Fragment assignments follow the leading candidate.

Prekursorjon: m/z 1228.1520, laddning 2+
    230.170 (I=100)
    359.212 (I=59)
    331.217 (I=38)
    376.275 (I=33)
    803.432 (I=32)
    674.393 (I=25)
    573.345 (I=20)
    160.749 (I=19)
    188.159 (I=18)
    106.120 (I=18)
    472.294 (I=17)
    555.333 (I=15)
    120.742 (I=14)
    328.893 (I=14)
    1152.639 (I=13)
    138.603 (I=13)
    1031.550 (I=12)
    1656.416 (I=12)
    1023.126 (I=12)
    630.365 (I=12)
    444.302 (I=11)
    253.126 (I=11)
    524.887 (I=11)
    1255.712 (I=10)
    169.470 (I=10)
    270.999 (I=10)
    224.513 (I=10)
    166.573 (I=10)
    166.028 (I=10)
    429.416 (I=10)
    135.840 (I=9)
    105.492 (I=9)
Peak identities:
376.275  y1+
359.212  b1+
472.294  b2+
573.345  b3+
674.393  b4+
803.432  b5+
1031.550  b7+
555.333  b3-H2O+
331.217  a1+
444.302  a2+
230.170  tag ion
Candidate: (+229.16)-ELTTEIDNNIEQISSYK(+229.16)
Confidence in the match: 90%
Molecular formula: C101[13C]8H177N23[15N]2O38
Bond coverage: 7 of 16
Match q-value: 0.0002
From protein: Keratin, type I cytoskeletal 10 (KRT10, P13645)
Protein positions: 346-362
Protein's organism: Homo sapiens
Residues whose order the peaks leave open: I6-D7, N8-Y16

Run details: Sample source (organism): Homo sapiens. Sample details: strain: HEK293; material: cell lysate; treatment: anti-myc co-immunoprecipitation (PMP22 bait); extract: anti-myc immunoprecipitate; method: TMT 6-plex, MudPIT LC-MS/MS. For digestion, trypsin was used. Which fragmentation method? HCD.